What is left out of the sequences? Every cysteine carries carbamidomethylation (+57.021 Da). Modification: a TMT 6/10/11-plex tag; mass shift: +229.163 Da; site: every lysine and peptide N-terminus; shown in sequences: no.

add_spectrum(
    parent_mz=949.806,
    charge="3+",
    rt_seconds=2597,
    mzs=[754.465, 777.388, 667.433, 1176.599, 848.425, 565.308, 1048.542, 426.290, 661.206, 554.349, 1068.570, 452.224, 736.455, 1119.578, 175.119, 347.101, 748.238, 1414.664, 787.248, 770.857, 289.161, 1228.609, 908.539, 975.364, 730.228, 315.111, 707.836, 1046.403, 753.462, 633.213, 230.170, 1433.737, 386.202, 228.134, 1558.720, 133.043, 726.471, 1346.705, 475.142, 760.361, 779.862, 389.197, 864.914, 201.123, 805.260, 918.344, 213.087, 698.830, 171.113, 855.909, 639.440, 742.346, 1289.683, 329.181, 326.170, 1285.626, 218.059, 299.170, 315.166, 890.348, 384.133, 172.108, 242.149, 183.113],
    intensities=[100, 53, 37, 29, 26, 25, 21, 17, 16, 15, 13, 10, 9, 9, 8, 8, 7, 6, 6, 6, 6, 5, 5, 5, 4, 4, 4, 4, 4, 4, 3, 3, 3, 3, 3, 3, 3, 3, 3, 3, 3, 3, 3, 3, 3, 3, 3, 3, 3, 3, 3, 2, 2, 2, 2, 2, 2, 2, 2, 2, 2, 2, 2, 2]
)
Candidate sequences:
* PVQLSPGCCGESGLGAVTAPDIYNR (99%)
Calculated mass: 2846.3894 Da
Share of listed intensity explained: 87%
Backbone bonds with an ion: 20 of 24
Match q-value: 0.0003
Measured neutral mass: 2846.396 Da
Order taken from the database: P1-V2, P6-G7, V17-T18, P20-D21
Peak assignments: imm(C(cam)) at 133.043, int. GL at 171.113, y_1 at 175.119, int. LS-H2O at 183.113, int. LS at 201.123, int. PD at 213.087, int. GC at 218.059, int. VQ at 228.134, whole tag at 230.170, int. QL at 242.149, y_2 at 289.161, int. GLGA at 299.170, int. PGC at 315.111, int. SGLG at 315.166, int. PDI at 326.170, int. QLS at 329.181, int. CGE at 347.101, y_6 2+ at 389.197, b_2 at 426.290, y_3 at 452.224, int. PGCC at 475.142, b_3 at 554.349, y_4 at 565.308, a_4 at 639.440, int. PGCCGE at 661.206, b_4 at 667.433, a_5 at 726.471, b_5-H2O at 736.455, b_5 at 754.465, y_6-NH3 at 760.361, y_6 at 777.388, y_7 at 848.425, b_7 at 908.539, y_9 at 1048.542, b_8 at 1068.570, y_10 at 1119.578, y_11 at 1176.599, b_9 at 1228.609, b_10 at 1285.626, y_12 at 1289.683, y_13 at 1346.705, b_11 at 1414.664, y_14 at 1433.737, b_13 at 1558.720

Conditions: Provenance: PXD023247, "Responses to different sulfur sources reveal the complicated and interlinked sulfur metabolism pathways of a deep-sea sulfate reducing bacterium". The sample was taken from Oceanidesulfovibrio marinus. Proteins were subjected to digestion with trypsin. The instrument in this experiment was Q Exactive Plus; ions were fragmented by HCD.